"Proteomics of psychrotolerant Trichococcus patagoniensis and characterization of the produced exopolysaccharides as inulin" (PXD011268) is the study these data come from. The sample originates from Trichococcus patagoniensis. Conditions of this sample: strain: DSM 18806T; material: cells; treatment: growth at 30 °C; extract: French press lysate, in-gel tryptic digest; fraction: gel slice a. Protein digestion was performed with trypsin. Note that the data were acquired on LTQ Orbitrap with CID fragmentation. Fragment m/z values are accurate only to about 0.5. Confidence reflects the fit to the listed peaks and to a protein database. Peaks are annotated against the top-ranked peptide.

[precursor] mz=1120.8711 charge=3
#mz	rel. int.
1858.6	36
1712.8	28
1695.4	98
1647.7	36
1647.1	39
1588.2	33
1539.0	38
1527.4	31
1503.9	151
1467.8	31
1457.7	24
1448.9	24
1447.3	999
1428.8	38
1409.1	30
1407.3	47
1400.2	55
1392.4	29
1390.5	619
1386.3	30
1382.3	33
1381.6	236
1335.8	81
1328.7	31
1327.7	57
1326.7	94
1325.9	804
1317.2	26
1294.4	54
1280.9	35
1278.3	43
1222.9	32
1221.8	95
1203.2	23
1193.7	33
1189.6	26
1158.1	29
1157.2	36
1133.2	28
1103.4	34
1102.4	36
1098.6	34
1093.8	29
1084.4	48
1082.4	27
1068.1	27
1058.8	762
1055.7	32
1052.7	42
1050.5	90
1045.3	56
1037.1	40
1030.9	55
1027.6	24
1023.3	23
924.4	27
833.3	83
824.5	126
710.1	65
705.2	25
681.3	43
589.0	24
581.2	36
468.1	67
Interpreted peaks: y15^2+ 824.5; y17^2+ 924.4; y19^2+ 1045.3; y24^2+ 1325.9; y25^2+ 1390.5; y26^2+ 1447.3; y27^2+ 1503.9; y28^2+ 1539.0; y29^3+ 1058.8; b5 468.1; b6 581.2; b7 710.1; b13 1400.2; b20^2+ 1102.4; b24^2+ 1294.4; y25-18^2+ 1381.6; b16-18 1695.4
Proposed sequence: ADPAILEPM(ox)M(ox)AVEITVPDDYLGDVMGHVSSR
Confidence: highly likely
Competing matches: n/a
PTMs: oxidation on M9 and oxidation on M10 | Error: +5.7 ppm | Matched intensity: 70% | Organism: Trichococcus patagoniensis | Order not fixed by the main ion series: A1-D2, P8-V12, T15-V16, P17-Y20, L21-V24, M25-R31